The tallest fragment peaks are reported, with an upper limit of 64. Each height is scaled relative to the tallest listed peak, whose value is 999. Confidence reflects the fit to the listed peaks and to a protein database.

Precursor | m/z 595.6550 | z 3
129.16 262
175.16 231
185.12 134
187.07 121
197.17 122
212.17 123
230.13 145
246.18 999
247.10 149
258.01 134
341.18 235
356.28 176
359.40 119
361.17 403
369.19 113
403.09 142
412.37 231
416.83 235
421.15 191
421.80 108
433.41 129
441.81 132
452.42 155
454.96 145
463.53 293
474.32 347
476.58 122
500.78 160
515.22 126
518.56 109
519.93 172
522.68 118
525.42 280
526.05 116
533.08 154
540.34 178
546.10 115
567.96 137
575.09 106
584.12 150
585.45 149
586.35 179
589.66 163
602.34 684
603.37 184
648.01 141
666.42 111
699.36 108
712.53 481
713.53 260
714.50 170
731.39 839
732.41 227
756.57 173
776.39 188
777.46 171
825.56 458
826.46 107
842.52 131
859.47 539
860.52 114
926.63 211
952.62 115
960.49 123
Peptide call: KLVAQGDLTQEQLDAR
Confidence: 99%
Elemental formula: C75H129N23O27
Monoisotopic mass: 1783.9428 Da
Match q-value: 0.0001
Observed mass: 1783.943 Da
Order taken from the database: K1-A4, G6-D7
Marked peaks: y1 at 175.16, y2 at 246.18, y3 at 361.17, y4 at 474.32, y5 at 602.34, y6 at 731.39, y7 at 859.47, y8 at 960.49, b4 at 412.37, b5 at 540.34, b7 at 712.53, b8 at 825.56, b9 at 926.63, b9-H2O 2+ at 454.96, y5 isotope at 603.37, b7 isotope at 713.53, y6 isotope at 732.41, b8 isotope at 826.46, y7 isotope at 860.52

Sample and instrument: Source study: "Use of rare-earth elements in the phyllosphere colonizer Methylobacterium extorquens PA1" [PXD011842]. This one is from Methylorubrum extorquens PA1. Sample details: strain: PA1; material: bacterial cells. The proteins underwent trypsin digestion. Instrument: Orbitrap Fusion, HCD. The fragment scans are low resolution (about ±0.5 m/z).